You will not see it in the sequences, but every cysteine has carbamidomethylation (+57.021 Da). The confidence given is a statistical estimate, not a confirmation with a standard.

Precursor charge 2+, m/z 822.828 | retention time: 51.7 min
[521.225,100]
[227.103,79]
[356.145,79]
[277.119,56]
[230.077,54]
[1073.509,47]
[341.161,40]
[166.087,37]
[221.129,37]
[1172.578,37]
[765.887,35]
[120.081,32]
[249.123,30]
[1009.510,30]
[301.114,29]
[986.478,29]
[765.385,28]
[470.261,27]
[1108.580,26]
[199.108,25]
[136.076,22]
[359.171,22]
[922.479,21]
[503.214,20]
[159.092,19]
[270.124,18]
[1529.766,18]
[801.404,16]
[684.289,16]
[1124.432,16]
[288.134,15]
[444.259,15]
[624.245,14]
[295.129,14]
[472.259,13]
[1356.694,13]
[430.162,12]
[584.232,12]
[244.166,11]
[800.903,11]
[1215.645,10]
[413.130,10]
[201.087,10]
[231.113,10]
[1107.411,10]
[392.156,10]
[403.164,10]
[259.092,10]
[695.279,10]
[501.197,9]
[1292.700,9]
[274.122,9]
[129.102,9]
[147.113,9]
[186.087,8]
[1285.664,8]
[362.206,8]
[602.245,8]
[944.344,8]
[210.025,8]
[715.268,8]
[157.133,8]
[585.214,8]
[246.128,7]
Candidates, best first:
* DNAEATMNNYPEEF (99%)
Modifications: none
Molecular formula: C69H97N17O28S
Calculated monoisotopic mass: 1643.6410 Da
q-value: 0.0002
Protein: Single-stranded DNA-binding protein 1 (ssb, Q55499)
Organism: Synechocystis sp.
Precursor neutral mass: 1643.641 Da
Peaks accounted for:
166.087 y1
295.129 y2
521.225 y4
684.289 y5
230.077 b2
301.114 b3
430.162 b4
501.197 b5
602.245 b6
1124.432 b10
277.119 y2-18
503.214 y4-18
413.130 b4-17
584.232 b6-18
585.214 b6-17
715.268 b7-18
944.344 b9-17
1107.411 b10-17
356.145 int(PEE)
392.156 int(NNY)
120.081 imm F
136.076 imm Y
Another precursor seems to contribute: WTAIVSPM[+15.9949]VGTFYR (2+, m/z 822.42): b2 288.134, b3 359.171, b4 472.259, y8 986.478, y9 1073.509, y10 1172.578, y11 1285.664, y12 1356.694

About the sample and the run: The biological material was derived from Synechocystis sp. PCC 6803 substr. GT-I. The peptides come from proteins digested with trypsin. Acquired on Q Exactive HF with HCD.